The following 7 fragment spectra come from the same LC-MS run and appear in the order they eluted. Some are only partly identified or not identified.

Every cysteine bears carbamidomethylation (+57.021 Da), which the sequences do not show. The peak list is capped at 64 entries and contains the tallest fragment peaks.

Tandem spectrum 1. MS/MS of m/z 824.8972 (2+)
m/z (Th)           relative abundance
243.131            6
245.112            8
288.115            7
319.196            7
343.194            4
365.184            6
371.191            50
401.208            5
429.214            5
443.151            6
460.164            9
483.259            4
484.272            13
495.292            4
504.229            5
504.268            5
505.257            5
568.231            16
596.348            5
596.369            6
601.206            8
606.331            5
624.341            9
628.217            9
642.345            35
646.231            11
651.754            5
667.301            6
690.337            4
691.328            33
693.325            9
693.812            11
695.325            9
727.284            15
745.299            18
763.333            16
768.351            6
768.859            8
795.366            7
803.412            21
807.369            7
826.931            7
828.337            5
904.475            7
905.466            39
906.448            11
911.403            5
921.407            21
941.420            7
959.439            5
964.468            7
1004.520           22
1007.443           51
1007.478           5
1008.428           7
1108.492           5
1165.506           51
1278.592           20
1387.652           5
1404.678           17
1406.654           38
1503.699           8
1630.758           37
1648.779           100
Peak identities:
245.112: y2 +PE
568.231: y5 +HDA
667.301: y6 +V
795.366: y7 +Q
1007.443: y9 +PD
504.229: y9²⁺
1108.492: y10 +T
1165.506: y11 +G
1278.592: y12 +I
1406.654: y13 +Q
768.351: y14²⁺ +E
243.131: b2 +IE
371.191: b3 +Q
484.272: b4 +I
642.345: b6 +GT
1404.678: b13
695.325: y13-NH3²⁺
624.341: b6-H2O
964.468: b9-H2O
1387.652: b13-NH3
343.194: a3
1648.779: precursor
768.859: y14²⁺+i
Call: IEQIGTPDQVHDAPE (confident)
Mass error: +3.5 ppm
Specificity: one end was not made by the enzyme

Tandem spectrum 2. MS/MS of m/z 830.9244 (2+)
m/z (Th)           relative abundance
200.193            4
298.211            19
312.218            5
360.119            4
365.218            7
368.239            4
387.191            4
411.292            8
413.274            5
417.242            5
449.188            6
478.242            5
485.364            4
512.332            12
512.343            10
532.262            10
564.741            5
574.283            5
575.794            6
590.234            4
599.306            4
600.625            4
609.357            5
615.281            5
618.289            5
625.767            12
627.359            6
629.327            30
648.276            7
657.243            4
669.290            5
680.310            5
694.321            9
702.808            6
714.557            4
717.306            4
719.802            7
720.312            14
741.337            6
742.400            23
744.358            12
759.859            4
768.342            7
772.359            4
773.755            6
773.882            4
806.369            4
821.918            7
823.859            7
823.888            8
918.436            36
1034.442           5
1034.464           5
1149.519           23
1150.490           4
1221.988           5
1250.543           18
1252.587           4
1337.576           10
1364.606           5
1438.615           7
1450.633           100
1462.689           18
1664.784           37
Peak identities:
417.242: y3 +IER
1034.464: y10
1149.519: y11 +N(+0.98)
1250.543: y12 +T
625.767: y12²⁺
1462.689: y14 +VI
298.211: b3 +VVV
411.292: b4 +I
512.343: b5 +T
627.359: b6 +N(+0.98)
742.400: b7 +D
574.283: y5-NH3
609.357: b6-H2O
821.918: precursor-H2O²⁺
413.274: internal-VVIT
Call: VVVITN(+0.98)DPGSSSSIER (likely)

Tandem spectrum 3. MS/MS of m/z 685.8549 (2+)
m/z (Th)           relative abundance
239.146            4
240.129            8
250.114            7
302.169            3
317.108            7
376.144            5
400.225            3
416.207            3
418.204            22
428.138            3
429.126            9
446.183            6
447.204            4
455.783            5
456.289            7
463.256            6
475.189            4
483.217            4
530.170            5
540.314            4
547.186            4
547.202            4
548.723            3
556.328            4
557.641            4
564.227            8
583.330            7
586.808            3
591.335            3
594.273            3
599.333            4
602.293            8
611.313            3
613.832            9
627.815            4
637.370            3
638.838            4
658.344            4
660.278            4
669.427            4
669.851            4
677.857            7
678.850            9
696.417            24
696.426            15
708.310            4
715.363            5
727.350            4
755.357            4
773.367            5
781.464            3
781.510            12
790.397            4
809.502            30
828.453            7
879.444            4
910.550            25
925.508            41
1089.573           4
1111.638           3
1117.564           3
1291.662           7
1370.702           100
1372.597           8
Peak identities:
400.225: y4
602.293: y6 +SD
715.363: y7 +L
828.453: y8 +I
925.508: y9 +P
463.256: y9²⁺
1370.702: precursor
Call: PANYPILSDAPGR (likely)

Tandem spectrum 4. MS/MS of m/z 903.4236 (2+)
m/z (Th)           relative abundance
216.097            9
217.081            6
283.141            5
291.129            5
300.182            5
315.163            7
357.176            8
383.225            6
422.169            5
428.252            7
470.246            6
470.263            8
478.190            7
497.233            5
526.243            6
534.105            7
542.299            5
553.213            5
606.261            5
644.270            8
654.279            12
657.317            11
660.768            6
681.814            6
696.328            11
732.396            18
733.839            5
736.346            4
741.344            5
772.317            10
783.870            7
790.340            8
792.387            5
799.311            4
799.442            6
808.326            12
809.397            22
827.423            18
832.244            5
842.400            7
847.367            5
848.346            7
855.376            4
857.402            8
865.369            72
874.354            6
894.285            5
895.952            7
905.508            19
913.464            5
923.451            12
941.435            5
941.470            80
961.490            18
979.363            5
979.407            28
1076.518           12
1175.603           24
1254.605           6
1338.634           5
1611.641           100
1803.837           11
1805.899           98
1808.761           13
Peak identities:
291.129: y3 +SQG
654.279: y6 +TDF
865.369: y8 +PN
979.407: y9 +N
315.163: b3 +VTN
428.252: b4 +I
542.299: b6 +GG
657.317: b7 +D
827.423: b9 +GL
941.470: b10 +N
847.367: y8-H2O
848.346: y8-NH3
696.328: b8-H2O
923.451: b10-H2O
478.190: internal-NTDF
Call: VTNIGGDGLNPNTDFSQG (probable)
Mass error: +5.5 ppm
Specificity: one end was not made by the enzyme

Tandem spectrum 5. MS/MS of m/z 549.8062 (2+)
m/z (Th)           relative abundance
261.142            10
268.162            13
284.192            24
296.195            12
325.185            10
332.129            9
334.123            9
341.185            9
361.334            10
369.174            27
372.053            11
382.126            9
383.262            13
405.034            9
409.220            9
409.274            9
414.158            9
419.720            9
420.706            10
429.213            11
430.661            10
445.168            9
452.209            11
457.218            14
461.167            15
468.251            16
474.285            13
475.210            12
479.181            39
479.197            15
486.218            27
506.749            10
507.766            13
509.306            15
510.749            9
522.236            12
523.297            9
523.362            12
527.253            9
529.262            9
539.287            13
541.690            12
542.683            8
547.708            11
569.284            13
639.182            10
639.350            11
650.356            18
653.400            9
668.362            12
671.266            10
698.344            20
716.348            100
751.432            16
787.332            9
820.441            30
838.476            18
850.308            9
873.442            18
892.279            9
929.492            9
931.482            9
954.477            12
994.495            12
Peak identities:
261.142: y2 +LE
716.348: y7
284.192: b3 +AVL
383.262: b4 +V
751.432: b8
838.476: b9 +S
698.344: y7-H2O
820.441: b9-H2O
369.174: internal-VPDG
Call: AVLVPDGVSLE (possible)

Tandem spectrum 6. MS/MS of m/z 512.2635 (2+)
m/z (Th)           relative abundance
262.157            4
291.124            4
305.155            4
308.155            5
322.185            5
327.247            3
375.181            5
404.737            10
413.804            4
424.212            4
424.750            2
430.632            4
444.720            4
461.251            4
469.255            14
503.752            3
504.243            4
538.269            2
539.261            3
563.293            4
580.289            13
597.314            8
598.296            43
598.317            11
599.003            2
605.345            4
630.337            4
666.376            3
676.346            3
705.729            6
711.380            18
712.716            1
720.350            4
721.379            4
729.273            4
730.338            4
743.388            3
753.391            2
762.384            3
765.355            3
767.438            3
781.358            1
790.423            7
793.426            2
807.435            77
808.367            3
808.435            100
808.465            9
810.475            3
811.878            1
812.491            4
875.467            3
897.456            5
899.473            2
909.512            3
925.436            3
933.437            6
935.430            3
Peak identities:
322.185: y2 +FR
469.255: y3 +F
598.296: y4 +Q(+0.98)
711.380: y5 +L
808.435: y6 +P
580.289: y4-H2O
503.752: precursor-NH3²⁺
Call: TNPLQ(+0.98)FFR (confident)
Mass error: -5.9 ppm

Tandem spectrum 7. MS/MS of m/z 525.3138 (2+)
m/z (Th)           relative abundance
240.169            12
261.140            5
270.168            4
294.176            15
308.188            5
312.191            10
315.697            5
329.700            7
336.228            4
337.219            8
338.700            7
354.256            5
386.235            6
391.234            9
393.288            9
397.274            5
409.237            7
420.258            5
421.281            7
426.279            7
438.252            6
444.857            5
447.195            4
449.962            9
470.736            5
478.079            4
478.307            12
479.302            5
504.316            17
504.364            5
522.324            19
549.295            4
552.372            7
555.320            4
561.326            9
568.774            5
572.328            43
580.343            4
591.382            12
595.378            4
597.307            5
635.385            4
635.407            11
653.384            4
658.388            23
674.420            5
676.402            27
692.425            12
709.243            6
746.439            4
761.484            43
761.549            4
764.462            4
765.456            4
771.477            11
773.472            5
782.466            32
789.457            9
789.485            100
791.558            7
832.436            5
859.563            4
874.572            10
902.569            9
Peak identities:
572.328: y5
782.466: y7 +PL
676.402: b7
789.485: b8 +L
902.569: b9 +I
658.388: b7-H2O
771.477: b8-H2O
240.169: a3
874.572: a9
312.191: internal-LPT
421.281: internal-PIPL
522.324: internal-PLPTL
635.407: internal-PLPTLI
Call: GPIPLPTLIE (confident)
Mass error: -3.6 ppm
Specificity: one end was not made by the enzyme

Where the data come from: Organism(s): Caulobacter vibrioides NA1000. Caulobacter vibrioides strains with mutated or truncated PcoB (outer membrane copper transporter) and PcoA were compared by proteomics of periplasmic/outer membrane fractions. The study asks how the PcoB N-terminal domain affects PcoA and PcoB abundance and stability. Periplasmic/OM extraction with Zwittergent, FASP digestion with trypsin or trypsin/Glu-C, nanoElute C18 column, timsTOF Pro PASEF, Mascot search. Conditions of this sample: strain: NA1000; medium: PYE. Digestion of the proteins employed trypsin. Instrument | timsTOF Pro.